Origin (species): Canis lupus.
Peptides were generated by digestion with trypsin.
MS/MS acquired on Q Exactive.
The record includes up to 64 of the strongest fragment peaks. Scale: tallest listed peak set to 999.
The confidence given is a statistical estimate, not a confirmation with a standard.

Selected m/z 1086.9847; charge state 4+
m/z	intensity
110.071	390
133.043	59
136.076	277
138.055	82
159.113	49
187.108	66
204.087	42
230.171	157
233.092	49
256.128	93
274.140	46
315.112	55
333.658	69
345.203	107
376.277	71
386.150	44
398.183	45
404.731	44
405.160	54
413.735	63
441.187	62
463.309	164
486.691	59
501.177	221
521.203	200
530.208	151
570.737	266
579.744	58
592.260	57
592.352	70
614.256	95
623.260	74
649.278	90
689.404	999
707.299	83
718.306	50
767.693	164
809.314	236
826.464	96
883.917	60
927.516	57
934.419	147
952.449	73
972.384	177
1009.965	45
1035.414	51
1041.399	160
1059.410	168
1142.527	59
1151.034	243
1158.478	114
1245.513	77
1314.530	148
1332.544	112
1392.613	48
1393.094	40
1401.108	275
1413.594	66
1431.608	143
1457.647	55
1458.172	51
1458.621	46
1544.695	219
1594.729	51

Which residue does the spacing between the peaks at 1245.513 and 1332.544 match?
With a residue mass of 87.032, serine (S) matches the gap of 87.031.

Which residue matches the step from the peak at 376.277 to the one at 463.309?
Observed difference: 87.032. Matching residue: serine (S). Residue mass: 87.032.

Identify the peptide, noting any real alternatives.
(tmt)-DSC(cam)GC(cam)YSVSSVLPGC(cam)ADPWNHGDTFSC(cam)TATHPESK(tmt)
Match confidence: 99%
Runners-up: none

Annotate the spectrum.
110.071 immonium H | 133.043 immonium C(cam) | 136.076 immonium Y | 159.113 SV-CO internal | 187.108 SV internal | 230.171 tag ion | 256.128 SVS-H2O internal | 274.140 SVS internal | 315.112 PGC(cam) internal | 376.277 y1 | 386.150 PGC(cam)A internal | 398.183 PWN internal | 404.731 y5-H2O²⁺ | 413.735 y5²⁺ | 463.309 y2 | 501.177 PGC(cam)AD internal | 592.260 b3 | 592.352 y3 | 649.278 b4 | 689.404 y4 | 767.693 y18³⁺ | 809.314 b5 | 826.464 y5 | 883.917 y14²⁺ | 927.516 y6 | 934.419 y23³⁺ | 952.449 y15²⁺ | 972.384 b6 | 1041.399 b7-H2O | 1059.410 b7 | 1142.527 y18-NH3²⁺ | 1151.034 y18²⁺ | 1158.478 b8 | 1245.513 b9 | 1314.530 b10-H2O | 1332.544 b10 | 1392.613 y23-NH3²⁺ | 1401.108 y23²⁺ | 1413.594 b11-H2O | 1431.608 b11 | 1457.647 y24²⁺ | 1544.695 b12

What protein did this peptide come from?
Ig-like domain-containing protein (A0A8C0Q611), residues 278 to 312 (shared; other genes: 9).

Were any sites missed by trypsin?
It has none.

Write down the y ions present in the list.
y1, y2, y3, y4, y5, y6, y14, y15, y18, y23 and y24.